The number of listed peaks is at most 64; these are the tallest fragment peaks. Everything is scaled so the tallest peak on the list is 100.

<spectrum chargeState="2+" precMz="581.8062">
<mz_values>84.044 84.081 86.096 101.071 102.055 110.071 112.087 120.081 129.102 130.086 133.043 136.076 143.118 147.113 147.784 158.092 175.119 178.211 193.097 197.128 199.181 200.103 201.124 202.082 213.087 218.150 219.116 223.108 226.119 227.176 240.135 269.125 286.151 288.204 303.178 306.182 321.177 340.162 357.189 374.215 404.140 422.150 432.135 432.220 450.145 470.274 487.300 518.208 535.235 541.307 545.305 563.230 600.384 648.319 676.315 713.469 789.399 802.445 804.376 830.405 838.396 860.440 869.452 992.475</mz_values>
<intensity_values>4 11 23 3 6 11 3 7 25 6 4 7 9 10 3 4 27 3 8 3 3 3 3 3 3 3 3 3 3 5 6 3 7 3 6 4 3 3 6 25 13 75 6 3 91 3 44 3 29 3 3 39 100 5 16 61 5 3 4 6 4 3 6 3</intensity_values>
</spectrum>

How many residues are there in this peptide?
It contains 10 residues.

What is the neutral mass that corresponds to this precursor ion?
Evaluating 2 × (m/z − 1.00728) gives 1161.598 Da.

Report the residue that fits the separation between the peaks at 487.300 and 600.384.
Difference 113.084, in line with leucine or isoleucine (L/I) (residue mass 113.084).

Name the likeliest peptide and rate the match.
{"GLQS[Phospho]PIQLAR": "95%"}

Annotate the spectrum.
- 600.384: y5+
- 487.300: y4+
- 563.230: b5+
- 535.235: a5+
- 175.119: y1+
- 86.096: imm L/I
- 676.315: b6+
- 143.118: a2+
- 648.319: a6+
- 158.092: y1-NH3+
- 84.044: imm Q-NH3
- 804.376: b7+
- 470.274: y4-NH3+
- 992.475: y8+
- 101.071: imm Q
- 112.087: imm R-NH3